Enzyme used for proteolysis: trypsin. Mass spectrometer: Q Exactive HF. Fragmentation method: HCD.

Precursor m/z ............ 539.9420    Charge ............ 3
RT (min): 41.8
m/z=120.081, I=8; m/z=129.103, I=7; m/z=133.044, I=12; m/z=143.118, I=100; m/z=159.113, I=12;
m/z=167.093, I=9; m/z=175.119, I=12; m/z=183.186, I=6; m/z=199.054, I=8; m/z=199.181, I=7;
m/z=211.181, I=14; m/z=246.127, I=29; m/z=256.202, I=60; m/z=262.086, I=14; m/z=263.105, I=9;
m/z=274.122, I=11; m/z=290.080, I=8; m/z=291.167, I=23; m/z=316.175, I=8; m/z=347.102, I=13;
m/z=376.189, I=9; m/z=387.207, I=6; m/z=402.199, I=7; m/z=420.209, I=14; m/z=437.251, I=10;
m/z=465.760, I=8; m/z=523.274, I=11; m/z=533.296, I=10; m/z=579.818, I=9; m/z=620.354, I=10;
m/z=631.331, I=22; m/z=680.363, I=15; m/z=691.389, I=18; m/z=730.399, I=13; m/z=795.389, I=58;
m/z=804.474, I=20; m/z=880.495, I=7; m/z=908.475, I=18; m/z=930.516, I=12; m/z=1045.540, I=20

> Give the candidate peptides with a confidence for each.
1. C[Carbamidomethyl]EGLIDSLVH[Carbamidomethyl]YVR - very likely, 90%

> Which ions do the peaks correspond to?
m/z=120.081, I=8 n/a; m/z=129.103, I=7 n/a; m/z=133.044, I=12 a1; m/z=143.118, I=100 n/a; m/z=159.113, I=12 n/a;
m/z=167.093, I=9 n/a; m/z=175.119, I=12 y1; m/z=183.186, I=6 n/a; m/z=199.054, I=8 n/a; m/z=199.181, I=7 n/a;
m/z=211.181, I=14 n/a; m/z=246.127, I=29 n/a; m/z=256.202, I=60 n/a; m/z=262.086, I=14 a2; m/z=263.105, I=9 n/a;
m/z=274.122, I=11 n/a; m/z=290.080, I=8 b2; m/z=291.167, I=23 n/a; m/z=316.175, I=8 n/a; m/z=347.102, I=13 b3;
m/z=376.189, I=9 n/a; m/z=387.207, I=6 n/a; m/z=402.199, I=7 n/a; m/z=420.209, I=14 n/a; m/z=437.251, I=10 y3;
m/z=465.760, I=8 y7^2; m/z=523.274, I=11 y8^2; m/z=533.296, I=10 n/a; m/z=579.818, I=9 y9^2; m/z=620.354, I=10 n/a;
m/z=631.331, I=22 y4; m/z=680.363, I=15 n/a; m/z=691.389, I=18 n/a; m/z=730.399, I=13 y5; m/z=795.389, I=58 n/a;
m/z=804.474, I=20 n/a; m/z=880.495, I=7 n/a; m/z=908.475, I=18 n/a; m/z=930.516, I=12 y7; m/z=1045.540, I=20 y8

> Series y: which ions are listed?
y1, y3, y4, y5, y7, y8 and y9.